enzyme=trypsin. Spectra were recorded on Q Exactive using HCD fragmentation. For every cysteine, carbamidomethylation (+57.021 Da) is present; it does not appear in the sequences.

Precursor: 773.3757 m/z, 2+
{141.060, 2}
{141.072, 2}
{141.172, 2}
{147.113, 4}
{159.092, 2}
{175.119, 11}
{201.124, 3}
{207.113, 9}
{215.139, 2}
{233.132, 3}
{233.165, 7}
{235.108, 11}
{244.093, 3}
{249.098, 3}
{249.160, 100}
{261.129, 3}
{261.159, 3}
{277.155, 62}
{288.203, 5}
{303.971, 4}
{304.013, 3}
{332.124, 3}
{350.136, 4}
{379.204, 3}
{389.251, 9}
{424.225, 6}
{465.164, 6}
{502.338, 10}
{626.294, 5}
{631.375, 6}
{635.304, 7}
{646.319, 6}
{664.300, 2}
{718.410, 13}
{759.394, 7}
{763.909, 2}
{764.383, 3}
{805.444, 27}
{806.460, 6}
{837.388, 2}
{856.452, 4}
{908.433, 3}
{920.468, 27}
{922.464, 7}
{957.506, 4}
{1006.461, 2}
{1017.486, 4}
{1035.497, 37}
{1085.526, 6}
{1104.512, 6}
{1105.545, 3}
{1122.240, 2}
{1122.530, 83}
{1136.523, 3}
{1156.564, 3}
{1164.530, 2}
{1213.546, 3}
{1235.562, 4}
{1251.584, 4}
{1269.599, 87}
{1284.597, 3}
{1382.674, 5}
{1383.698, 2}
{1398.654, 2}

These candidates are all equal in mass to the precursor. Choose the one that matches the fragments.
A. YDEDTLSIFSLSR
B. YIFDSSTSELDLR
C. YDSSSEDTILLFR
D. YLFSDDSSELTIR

Chosen: D (YLFSDDSSELTIR). b and y ion matches: 3 for A, 10 for B, 2 for C and 15 for D.

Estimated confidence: secure, 99%
Labelled peaks:
175.12 → y1+
207.11 → int. FS-CO
215.14 → int. LT
233.17 → int. LF-CO
235.11 → int. FS
249.16 → a2+
261.16 → int. LF
277.16 → b2+
288.20 → y2+
332.12 → int. FSD-H2O
350.14 → int. FSD
389.25 → y3+
424.23 → b3+
465.16 → int. FSDD
502.34 → y4+
631.38 → y5+
635.30 → y11++
718.41 → y6+
805.44 → y7+
920.47 → y8+
1017.49 → y9-H2O+
1035.50 → y9+
1104.51 → y10-H2O+
1122.53 → y10+
1251.58 → y11-H2O+
1269.60 → y11+
1382.67 → y12+
Probable co-eluting peptide: SREYQLNDSAAYYLNDLER, 3+, precursor 774.03. Ions: y5+ 646.32, y7+ 922.46, b8+ 1006.46, y8+ 1085.53, y9+ 1156.56, b10+ 1164.53, b11+ 1235.56